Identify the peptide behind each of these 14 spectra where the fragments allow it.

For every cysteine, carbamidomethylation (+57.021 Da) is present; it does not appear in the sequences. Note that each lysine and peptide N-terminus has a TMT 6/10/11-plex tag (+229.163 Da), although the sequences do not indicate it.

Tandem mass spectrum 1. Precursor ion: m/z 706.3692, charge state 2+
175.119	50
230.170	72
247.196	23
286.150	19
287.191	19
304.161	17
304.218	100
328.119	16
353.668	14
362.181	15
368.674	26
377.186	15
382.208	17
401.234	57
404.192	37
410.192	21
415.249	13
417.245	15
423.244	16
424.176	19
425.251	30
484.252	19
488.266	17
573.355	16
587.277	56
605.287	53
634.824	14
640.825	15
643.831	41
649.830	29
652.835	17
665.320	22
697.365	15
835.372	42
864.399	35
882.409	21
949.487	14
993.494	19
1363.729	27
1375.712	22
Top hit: GNSLQEILER with an aluminium ion in place of three protons (+23.958 Da); the site is not settled [very likely]
Neutral mass: 1410.724 Da
Peaks accounted for:
- y1 +R, 175.119
- y2 +E, 304.161
- y3 +L, 417.245
- b1 +G, 287.191
- b2 +N, 401.234
- b3 +S, 488.266
- b6 +LQE[Cation:Al], 882.409
- y2-H2O, 286.150
- y5-H2O, 665.320
- y8-H2O, 993.494
- b6-H2O, 864.399
- parent-H2O^2, 697.365
- tag ion, 230.170

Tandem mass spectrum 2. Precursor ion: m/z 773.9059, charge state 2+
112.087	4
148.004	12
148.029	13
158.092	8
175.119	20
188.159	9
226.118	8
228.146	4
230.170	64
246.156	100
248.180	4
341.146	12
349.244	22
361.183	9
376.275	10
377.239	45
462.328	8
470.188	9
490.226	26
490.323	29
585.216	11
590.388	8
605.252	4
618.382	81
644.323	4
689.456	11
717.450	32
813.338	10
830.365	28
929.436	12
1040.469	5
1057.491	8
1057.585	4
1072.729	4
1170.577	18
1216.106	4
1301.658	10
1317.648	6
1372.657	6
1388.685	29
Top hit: FIQVPQDEDAR [near certain]
Mods: only the fixed ones
Precursor mass error: -1.1 ppm
Neutral mass: 1545.797 Da
Peaks accounted for:
- y1 +R, 175.119
- y2 +A, 246.156
- y3 +D, 361.183
- y4 +E, 490.226
- y5 +D, 605.252
- y7 +PQ, 830.365
- y8 +V, 929.436
- y9 +Q, 1057.491
- y10 +I, 1170.577
- b1 +F, 377.239
- b2 +I, 490.323
- b3 +Q, 618.382
- b4 +V, 717.450
- b7 +PQD, 1057.585
- b9 +ED, 1301.658
- y1-NH3, 158.092
- y2-H2O, 228.146
- y7-NH3, 813.338
- y9-NH3, 1040.469
- a1, 349.244
- a2, 462.328
- a3, 590.388
- a4, 689.456
- int PQ, 226.118
- int PQD, 341.146
- int PQDE, 470.188
- int PQDED, 585.216
- imm(R-NH3), 112.087
- tag ion, 230.170

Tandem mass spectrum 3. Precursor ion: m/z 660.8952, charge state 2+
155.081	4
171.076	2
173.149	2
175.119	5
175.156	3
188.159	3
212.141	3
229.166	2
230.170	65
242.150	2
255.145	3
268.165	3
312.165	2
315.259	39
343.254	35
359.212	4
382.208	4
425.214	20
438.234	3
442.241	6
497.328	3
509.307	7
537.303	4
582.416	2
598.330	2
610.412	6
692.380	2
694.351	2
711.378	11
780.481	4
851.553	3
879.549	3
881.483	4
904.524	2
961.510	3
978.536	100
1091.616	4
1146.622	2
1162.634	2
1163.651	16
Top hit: IPGLP[Oxidation]GVP[Oxidation]GPR [likely]
Neutral mass: 1319.776 Da
Peaks accounted for:
- y1 +R, 175.119
- y4 +P[Oxidation]GP, 442.241
- y6 +GV, 598.330
- y7 +P[Oxidation], 711.378
- y9 +GL, 881.483
- y10 +P, 978.536
- b1 +I, 343.254
- b3 +PG, 497.328
- b4 +L, 610.412
- b6 +P[Oxidation]G, 780.481
- b7 +V, 879.549
- y2-NH3, 255.145
- y3-NH3, 312.165
- y4-NH3, 425.214
- y7-NH3, 694.351
- y10-NH3, 961.510
- a1, 315.259
- a4, 582.416
- a7, 851.553
- int PG, 155.081
- int P[Oxidation]G, 171.076
- int PGL, 268.165
- int PGLP[Oxidation]G, 438.234
- int PGLP[Oxidation]GV, 537.303
- tag ion, 230.170

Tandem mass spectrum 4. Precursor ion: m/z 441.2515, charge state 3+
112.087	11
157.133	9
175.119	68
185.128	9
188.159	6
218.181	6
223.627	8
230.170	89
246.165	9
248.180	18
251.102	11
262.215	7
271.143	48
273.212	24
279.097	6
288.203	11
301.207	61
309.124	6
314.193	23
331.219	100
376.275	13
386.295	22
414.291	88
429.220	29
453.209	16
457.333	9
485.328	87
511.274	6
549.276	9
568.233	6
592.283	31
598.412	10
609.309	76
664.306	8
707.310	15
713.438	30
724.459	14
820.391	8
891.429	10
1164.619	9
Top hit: AIALDYDRR [near certain]
Mods: only the fixed ones
Precursor mass error: -2.0 ppm
Neutral mass: 1320.733 Da
Peaks accounted for:
- y1 +R, 175.119
- y2 +R, 331.219
- y3^2 +D, 223.627
- y4 +Y, 609.309
- y8^2, 511.274
- b1 +A, 301.207
- b2 +I, 414.291
- b3 +A, 485.328
- b4 +L, 598.412
- b5 +D, 713.438
- y2-NH3, 314.193
- y3-NH3, 429.220
- y4-NH3, 592.283
- y5-NH3, 707.310
- y6-NH3, 820.391
- y7-NH3, 891.429
- a1, 273.212
- a2, 386.295
- a3, 457.333
- int IA-CO, 157.133
- int IA, 185.128
- int DY-CO, 251.102
- int DY, 279.097
- imm(R-NH3), 112.087
- tag ion, 230.170

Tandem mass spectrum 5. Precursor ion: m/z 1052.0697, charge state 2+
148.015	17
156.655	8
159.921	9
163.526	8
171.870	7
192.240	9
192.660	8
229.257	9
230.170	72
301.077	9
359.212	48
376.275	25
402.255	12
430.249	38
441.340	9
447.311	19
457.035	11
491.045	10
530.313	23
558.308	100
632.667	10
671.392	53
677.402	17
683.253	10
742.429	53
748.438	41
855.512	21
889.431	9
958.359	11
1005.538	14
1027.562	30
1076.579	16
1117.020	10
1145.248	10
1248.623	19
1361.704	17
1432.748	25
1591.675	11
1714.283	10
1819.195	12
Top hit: EAQLALGN[Deamidated]AAADATEAK [near certain]
Mods: deamidation on N8
Precursor mass error: -0.6 ppm
Neutral mass: 2102.125 Da
Peaks accounted for:
- y1 +K, 376.275
- y2 +A, 447.311
- y4 +TE, 677.402
- y5 +A, 748.438
- y8 +AAD, 1005.538
- y9 +A, 1076.579
- y11 +GN[Deamidated], 1248.623
- y12 +L, 1361.704
- y13 +A, 1432.748
- b1 +E, 359.212
- b2 +A, 430.249
- b3 +Q, 558.308
- b4 +L, 671.392
- b5 +A, 742.429
- b6 +L, 855.512
- b8 +GN[Deamidated], 1027.562
- a2, 402.255
- a3, 530.313
- tag ion, 230.170

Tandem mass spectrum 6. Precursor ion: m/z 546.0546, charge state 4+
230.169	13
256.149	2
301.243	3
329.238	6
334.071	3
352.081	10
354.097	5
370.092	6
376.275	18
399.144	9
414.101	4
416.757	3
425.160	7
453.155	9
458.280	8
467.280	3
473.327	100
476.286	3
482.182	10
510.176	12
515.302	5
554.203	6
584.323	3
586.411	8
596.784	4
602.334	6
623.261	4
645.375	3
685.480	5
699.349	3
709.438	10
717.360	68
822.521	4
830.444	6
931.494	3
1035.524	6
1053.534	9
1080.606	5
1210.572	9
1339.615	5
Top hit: VEGSDITGIEEIVIPK and an aluminium ion in place of three protons (+23.958 Da), position not fixed by the fragments [very likely]
Neutral mass: 2180.189 Da
Peaks accounted for:
- y1 +K, 376.275
- y2 +P, 473.327
- y3 +I, 586.411
- y4 +V, 685.480
- y6^2 +E[Cation:Al]I, 476.286
- y7 +E, 1080.606
- b1 +V, 329.238
- b2 +E, 458.280
- b3 +G, 515.302
- b4 +S, 602.334
- b5 +D, 717.360
- b6 +I, 830.444
- b7 +T, 931.494
- y6-H2O^2, 467.280
- b4-H2O, 584.323
- b5-H2O, 699.349
- a1, 301.243
- int GIEE[Cation:Al], 453.155
- tag ion, 230.169

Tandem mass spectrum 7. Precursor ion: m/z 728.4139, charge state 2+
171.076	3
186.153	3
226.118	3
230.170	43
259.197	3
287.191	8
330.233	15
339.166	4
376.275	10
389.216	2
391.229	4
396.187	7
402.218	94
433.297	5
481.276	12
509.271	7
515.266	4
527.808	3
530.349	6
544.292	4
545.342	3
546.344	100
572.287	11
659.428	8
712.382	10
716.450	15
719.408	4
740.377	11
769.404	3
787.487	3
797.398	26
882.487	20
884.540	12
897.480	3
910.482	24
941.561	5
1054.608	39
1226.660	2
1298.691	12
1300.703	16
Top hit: GDP[Oxidation]GPAGLP[Oxidation]GK [very likely]
Mods: oxidation on P3 and oxidation on P9
Precursor mass error: -0.2 ppm
Neutral mass: 1454.813 Da
Peaks accounted for:
- y1 +K, 376.275
- y2 +G, 433.297
- y3 +P[Oxidation], 546.344
- y4 +L, 659.428
- y5 +G, 716.450
- y6 +A, 787.487
- y7 +P, 884.540
- y8 +G, 941.561
- y9 +P[Oxidation], 1054.608
- y9^2, 527.808
- b1 +G, 287.191
- b2 +D, 402.218
- b3 +P[Oxidation], 515.266
- b4 +G, 572.287
- b6 +PA, 740.377
- b7 +G, 797.398
- b8 +L, 910.482
- a1, 259.197
- a4, 544.292
- a6, 712.382
- a7, 769.404
- a8, 882.487
- parent-H2O^2, 719.408
- int P[Oxidation]G, 171.076
- int GPA, 226.118
- int P[Oxidation]GPA, 339.166
- int P[Oxidation]GPAG, 396.187
- int P[Oxidation]GPAGL, 509.271
- tag ion, 230.170

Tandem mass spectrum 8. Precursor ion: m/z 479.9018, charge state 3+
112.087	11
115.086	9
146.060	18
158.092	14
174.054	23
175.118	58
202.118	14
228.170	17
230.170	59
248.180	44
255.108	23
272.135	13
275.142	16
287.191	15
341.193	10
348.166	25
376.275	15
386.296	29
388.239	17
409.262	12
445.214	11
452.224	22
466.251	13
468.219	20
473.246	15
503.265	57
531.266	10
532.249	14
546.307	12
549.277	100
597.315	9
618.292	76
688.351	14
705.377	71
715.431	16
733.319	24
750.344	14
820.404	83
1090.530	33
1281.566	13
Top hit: GTDDDRPSW[Trp->Kynurenin]R [very likely]
Mods: oxidation to kynurenine on W9
Precursor mass error: -0.8 ppm
Neutral mass: 1436.684 Da
Peaks accounted for:
- y1 +R, 175.118
- y3 +SW[Trp->Kynurenin], 452.224
- y4 +P, 549.277
- y4^2, 275.142
- y5 +R, 705.377
- y6 +D, 820.404
- y7^2 +D, 468.219
- b1 +G, 287.191
- b2 +T, 388.239
- b3 +D, 503.265
- b4 +D, 618.292
- b5 +D, 733.319
- b6^2 +R, 445.214
- y1-NH3, 158.092
- y2-NH3, 348.166
- y4-H2O, 531.266
- y4-NH3, 532.249
- y5-NH3, 688.351
- int DR, 272.135
- int RPS, 341.193
- imm(R-NH3), 112.087
- tag ion, 230.170

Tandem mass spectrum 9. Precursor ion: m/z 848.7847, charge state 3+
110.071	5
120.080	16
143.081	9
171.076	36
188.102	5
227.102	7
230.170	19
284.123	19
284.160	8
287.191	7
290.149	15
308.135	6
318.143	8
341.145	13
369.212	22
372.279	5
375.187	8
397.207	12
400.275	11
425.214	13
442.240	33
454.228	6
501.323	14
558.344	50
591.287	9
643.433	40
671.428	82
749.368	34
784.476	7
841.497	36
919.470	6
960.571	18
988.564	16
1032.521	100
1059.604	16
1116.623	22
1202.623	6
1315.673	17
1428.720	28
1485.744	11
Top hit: GITGLP[Oxidation]GFAGP[Oxidation]P[Oxidation]GLP[Oxidation]GLP[Oxidation]GHP[Oxidation]GPR [likely]
Neutral mass: 2543.332 Da
Peaks accounted for:
- y4, 442.240
- y5^2 +H, 290.149
- y7 +P[Oxidation]G, 749.368
- y7^2, 375.187
- y9 +GL, 919.470
- y10 +P[Oxidation], 1032.521
- y12 +GL, 1202.623
- y13 +P[Oxidation], 1315.673
- y14 +P[Oxidation], 1428.720
- y15 +G, 1485.744
- b1 +G, 287.191
- b2 +I, 400.275
- b3 +T, 501.323
- b4 +G, 558.344
- b5 +L, 671.428
- b6 +P[Oxidation], 784.476
- b7 +G, 841.497
- b8 +F, 988.564
- b9 +A, 1059.604
- b10 +G, 1116.623
- y4-NH3, 425.214
- a2, 372.279
- a5, 643.433
- a8, 960.571
- int P[Oxidation]G-CO, 143.081
- int P[Oxidation]G, 171.076
- int P[Oxidation]P[Oxidation], 227.102
- int GP[Oxidation]P[Oxidation], 284.123
- int GLP[Oxidation], 284.160
- int P[Oxidation]GH, 308.135
- int P[Oxidation]GF, 318.143
- int GP[Oxidation]P[Oxidation]G, 341.145
- int P[Oxidation]P[Oxidation]GL, 397.207
- int P[Oxidation]GLP[Oxidation]G, 454.228
- int P[Oxidation]GLP[Oxidation]GH, 591.287
- imm(H), 110.071
- imm(F), 120.080
- tag ion, 230.170

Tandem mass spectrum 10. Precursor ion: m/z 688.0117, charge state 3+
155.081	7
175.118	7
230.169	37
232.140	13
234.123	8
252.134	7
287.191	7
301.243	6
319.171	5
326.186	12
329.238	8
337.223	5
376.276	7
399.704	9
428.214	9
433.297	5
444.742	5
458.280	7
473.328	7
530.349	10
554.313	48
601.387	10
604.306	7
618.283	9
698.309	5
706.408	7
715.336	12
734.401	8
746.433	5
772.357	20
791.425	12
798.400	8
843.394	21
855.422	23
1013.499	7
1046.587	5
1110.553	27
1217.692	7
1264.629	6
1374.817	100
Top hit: GPP[Oxidation]GPM[Oxidation]GPPGLAGPP[Oxidation]GESGR [likely]
Neutral mass: 2061.013 Da
Peaks accounted for:
- y1 +R, 175.118
- y2 +G, 232.140
- y3 +S, 319.171
- y6 +P[Oxidation]GE, 618.283
- y7 +P, 715.336
- y8 +G, 772.357
- y9 +A, 843.394
- y11 +GL, 1013.499
- y12 +P, 1110.553
- y13^2 +P, 604.306
- y14 +G, 1264.629
- b1 +G, 287.191
- b4 +PP[Oxidation]G, 554.313
- b6 +PM[Oxidation], 798.400
- b7 +G, 855.422
- y7-NH3, 698.309
- b6-CH4SO, 734.401
- b7-CH4SO, 791.425
- int GP, 155.081
- int GPP, 252.134
- tag ion, 230.169

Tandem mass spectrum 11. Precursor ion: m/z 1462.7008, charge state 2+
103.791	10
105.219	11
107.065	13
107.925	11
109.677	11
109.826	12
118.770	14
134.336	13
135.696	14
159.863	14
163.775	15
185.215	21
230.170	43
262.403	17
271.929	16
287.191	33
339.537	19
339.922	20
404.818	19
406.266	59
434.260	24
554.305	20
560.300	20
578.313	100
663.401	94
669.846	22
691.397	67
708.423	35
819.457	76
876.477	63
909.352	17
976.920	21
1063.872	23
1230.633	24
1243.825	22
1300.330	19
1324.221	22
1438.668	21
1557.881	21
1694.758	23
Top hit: GFSGLQGPP[Oxidation]GSP[Oxidation]GSP[Oxidation]GEQGPSGASGPAGPR [long shot]
Neutral mass: 2923.387 Da
Peaks accounted for:
- y6, 554.305
- y19, 1694.758
- b1 +G, 287.191
- b2 +F, 434.260
- b4 +SG, 578.313
- b5 +L, 691.397
- b6 +Q, 819.457
- b7 +G, 876.477
- b11, 1230.633
- b4-H2O, 560.300
- a2, 406.266
- a5, 663.401
- tag ion, 230.170

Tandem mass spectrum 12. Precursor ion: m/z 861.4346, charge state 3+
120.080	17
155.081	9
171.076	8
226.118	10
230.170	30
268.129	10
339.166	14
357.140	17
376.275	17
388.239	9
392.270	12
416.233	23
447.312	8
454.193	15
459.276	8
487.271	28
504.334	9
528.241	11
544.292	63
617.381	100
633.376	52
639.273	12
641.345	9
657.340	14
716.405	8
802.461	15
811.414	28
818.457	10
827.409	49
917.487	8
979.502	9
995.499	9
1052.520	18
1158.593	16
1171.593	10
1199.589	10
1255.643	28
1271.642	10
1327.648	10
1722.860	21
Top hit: GEAGP[Oxidation]P[Oxidation]GPAGFAGPP[Oxidation]GADGQP[Oxidation]GAK [toss-up]; alternatively GEAGPP[Oxidation]GP[Oxidation]AGFAGPP[Oxidation]GADGQP[Oxidation]GAK [long shot]
Neutral mass: 2581.282 Da
Peaks accounted for under the best match:
- y1 +K, 376.275
- y2 +A, 447.312
- y3 +G, 504.334
- y4 +P[Oxidation], 617.381
- y6 +GQ, 802.461
- y7 +D, 917.487
- y10 +P[Oxidation]GA, 1158.593
- y11 +P, 1255.643
- b2 +GE, 416.233
- b3 +A, 487.271
- b4 +G, 544.292
- b5 +P[Oxidation], 657.340
- b7 +P[Oxidation]G, 827.409
- b9 +PA, 995.499
- b10 +G, 1052.520
- b11 +F, 1199.589
- b13 +AG, 1327.648
- a2, 388.239
- a3, 459.276
- a11, 1171.593
- int GP, 155.081
- int GP[Oxidation], 171.076
- int GPA, 226.118
- int P[Oxidation]GP, 268.129
- int P[Oxidation]GPA, 339.166
- int P[Oxidation]GAD, 357.140
- int PP[Oxidation]GAD, 454.193
- imm(F), 120.080
- tag ion, 230.170

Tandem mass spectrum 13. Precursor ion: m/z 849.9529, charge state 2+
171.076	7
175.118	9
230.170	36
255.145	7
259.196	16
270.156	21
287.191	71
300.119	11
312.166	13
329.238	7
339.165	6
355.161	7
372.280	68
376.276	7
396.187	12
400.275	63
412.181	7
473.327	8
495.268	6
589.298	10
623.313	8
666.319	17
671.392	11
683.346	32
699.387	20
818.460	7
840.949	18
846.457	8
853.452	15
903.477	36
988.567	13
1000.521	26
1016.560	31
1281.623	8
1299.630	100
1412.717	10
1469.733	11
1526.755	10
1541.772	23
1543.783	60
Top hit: GLP[Oxidation]GEFGLP[Oxidation]GP[Oxidation]AGPR [likely]
Neutral mass: 1697.891 Da
Peaks accounted for:
- y1 +R, 175.118
- y7, 683.346
- y9 +GL, 853.452
- y10 +F, 1000.521
- y13 +P[Oxidation]GE, 1299.630
- y14 +L, 1412.717
- b1 +G, 287.191
- b2 +L, 400.275
- b5 +P[Oxidation]GE, 699.387
- b6 +F, 846.457
- b7 +G, 903.477
- b8 +L, 1016.560
- y2-NH3, 255.145
- y3-NH3, 312.166
- y7-NH3, 666.319
- y13-H2O, 1281.623
- a1, 259.196
- a2, 372.280
- a5, 671.392
- a6, 818.460
- a8, 988.567
- parent-H2O^2, 840.949
- int P[Oxidation]G, 171.076
- int P[Oxidation]GE, 300.119
- int P[Oxidation]AGP, 339.165
- int P[Oxidation]GP[Oxidation]A, 355.161
- int P[Oxidation]GP[Oxidation]AG, 412.181
- tag ion, 230.170

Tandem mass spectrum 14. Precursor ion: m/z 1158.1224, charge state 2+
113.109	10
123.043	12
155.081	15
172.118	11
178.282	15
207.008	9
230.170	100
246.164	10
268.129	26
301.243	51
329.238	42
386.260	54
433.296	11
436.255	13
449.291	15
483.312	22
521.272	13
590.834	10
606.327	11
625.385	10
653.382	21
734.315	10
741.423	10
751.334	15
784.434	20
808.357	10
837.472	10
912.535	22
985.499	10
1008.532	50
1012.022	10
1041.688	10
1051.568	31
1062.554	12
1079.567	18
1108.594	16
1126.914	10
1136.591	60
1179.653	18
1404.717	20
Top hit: VGPP[Oxidation]GPSGNAGPP[Oxidation]GPP[Oxidation]GP[Oxidation]VGK [long shot]; alternatively VGPP[Oxidation]GPSGNAGPP[Oxidation]GP[Oxidation]P[Oxidation]GPVGK [long shot]
Neutral mass: 2314.230 Da
Peaks accounted for under the best match:
- y2 +GK, 433.296
- y7, 912.535
- y10 +PP[Oxidation]G, 1179.653
- b1 +V, 329.238
- b2 +G, 386.260
- b3 +P, 483.312
- b5 +P[Oxidation]G, 653.382
- b7 +PS, 837.472
- b9 +GN, 1008.532
- b10 +A, 1079.567
- b11 +G, 1136.591
- y20-NH3^2, 985.499
- a1, 301.243
- a5, 625.385
- a10, 1051.568
- a11, 1108.594
- int GP, 155.081
- int GPP[Oxidation], 268.129
- tag ion, 230.170

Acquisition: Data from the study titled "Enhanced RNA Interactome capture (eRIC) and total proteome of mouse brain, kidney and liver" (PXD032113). This one is from Mus musculus. Protein cleavage by trypsin. Instrument = Orbitrap Fusion Lumos.